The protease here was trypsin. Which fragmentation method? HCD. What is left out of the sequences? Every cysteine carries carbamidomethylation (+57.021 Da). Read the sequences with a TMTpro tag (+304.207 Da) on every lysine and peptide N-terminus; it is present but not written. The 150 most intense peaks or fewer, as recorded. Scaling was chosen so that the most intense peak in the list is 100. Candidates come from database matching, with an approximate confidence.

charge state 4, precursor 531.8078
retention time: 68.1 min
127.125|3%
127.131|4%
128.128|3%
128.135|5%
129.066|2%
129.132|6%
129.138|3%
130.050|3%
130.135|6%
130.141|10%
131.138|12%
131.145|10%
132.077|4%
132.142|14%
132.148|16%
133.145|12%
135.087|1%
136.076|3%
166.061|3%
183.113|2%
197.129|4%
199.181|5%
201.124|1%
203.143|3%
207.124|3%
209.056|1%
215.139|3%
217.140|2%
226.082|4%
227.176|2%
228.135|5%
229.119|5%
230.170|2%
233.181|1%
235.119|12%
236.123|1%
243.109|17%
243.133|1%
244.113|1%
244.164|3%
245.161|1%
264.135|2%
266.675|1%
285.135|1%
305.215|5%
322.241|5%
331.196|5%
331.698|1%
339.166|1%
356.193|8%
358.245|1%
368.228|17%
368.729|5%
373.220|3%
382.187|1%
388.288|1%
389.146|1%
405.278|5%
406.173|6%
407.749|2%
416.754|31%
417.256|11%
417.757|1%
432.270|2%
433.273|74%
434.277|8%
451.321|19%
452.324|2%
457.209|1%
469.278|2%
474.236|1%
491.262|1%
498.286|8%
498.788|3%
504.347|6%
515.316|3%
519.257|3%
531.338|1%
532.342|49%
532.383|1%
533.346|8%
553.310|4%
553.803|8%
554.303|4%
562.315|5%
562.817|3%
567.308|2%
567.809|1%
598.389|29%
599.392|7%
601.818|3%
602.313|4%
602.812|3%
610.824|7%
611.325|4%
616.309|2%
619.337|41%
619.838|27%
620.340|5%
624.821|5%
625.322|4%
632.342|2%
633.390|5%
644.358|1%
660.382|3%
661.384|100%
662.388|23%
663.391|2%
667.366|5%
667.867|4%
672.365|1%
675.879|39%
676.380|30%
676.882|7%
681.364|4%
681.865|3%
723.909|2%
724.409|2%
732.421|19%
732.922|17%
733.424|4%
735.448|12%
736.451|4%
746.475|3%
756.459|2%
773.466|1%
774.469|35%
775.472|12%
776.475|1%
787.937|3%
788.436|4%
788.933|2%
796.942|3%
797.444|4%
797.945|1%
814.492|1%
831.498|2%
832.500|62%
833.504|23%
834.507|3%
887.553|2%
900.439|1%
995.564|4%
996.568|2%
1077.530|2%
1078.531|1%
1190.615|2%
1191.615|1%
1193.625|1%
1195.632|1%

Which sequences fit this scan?
- QVEILNQYPHFK [0.99]

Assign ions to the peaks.
ion	m/z
reporter	127.125
reporter	127.131
reporter	128.128
reporter	128.135
reporter	129.132
reporter	129.138
reporter	130.135
reporter	130.141
reporter	131.138
reporter	131.145
reporter	132.142
reporter	132.148
reporter	133.145
Y immonium	136.076
int. IL-CO	199.181
int. VE-CO	201.124
int. PH-CO	207.124
int. EI-CO	215.139
int. IL	227.176
int. LN	228.135
int. VE	229.119
int. PH	235.119
int. PH M+1	236.123
int. NQ	243.109
int. EI	243.133
int. NQ M+1	244.113
int. HF	285.135
intact tag	305.215
int. LNQ	356.193
y3++	368.228
y3++ M+1	368.729
int. PHF	382.187
a1	405.278
int. NQY	406.173
y4++	416.754
y4++ M+1	417.256
y4++ M+2	417.757
b1	433.273
b1 M+1	434.277
y1	451.321
y1 M+1	452.324
int. ILNQ	469.278
y5++	498.286
y5++ M+1	498.788
a2	504.347
b2-NH3	515.316
int. LNQY	519.257
y6-NH3++	553.803
y6-NH3++ M+1	554.303
y6++	562.315
y6++ M+1	562.817
y2	598.389
y2 M+1	599.392
y7-NH3++	610.824
y7-NH3++ M+1	611.325
y7++	619.337
y7++ M+1	619.838
y7++ M+2	620.340
a3	633.390
b3-NH3	644.358
b3	661.384
b3 M+1	662.388
b3 M+2	663.391
y8-NH3++	667.366
y8-NH3++ M+1	667.867
y8++	675.879
y8++ M+1	676.380
y8++ M+2	676.882
y9-NH3++	723.909
y9-NH3++ M+1	724.409
y9++	732.421
y9++ M+1	732.922
y9++ M+2	733.424
y3	735.448
y3 M+1	736.451
a4	746.475
b4-H2O	756.459
b4	774.469
b4 M+1	775.472
b4 M+2	776.475
y10-H2O++	787.937
y10-NH3++	788.436
y10-NH3++ M+1	788.933
y10++	796.942
y10++ M+1	797.444
y10++ M+2	797.945
y4-H2O	814.492
y4	832.500
y4 M+1	833.504
y4 M+2	834.507
b5	887.553
y5	995.564
y5 M+1	996.568

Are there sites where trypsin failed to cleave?
Missed sites: 0.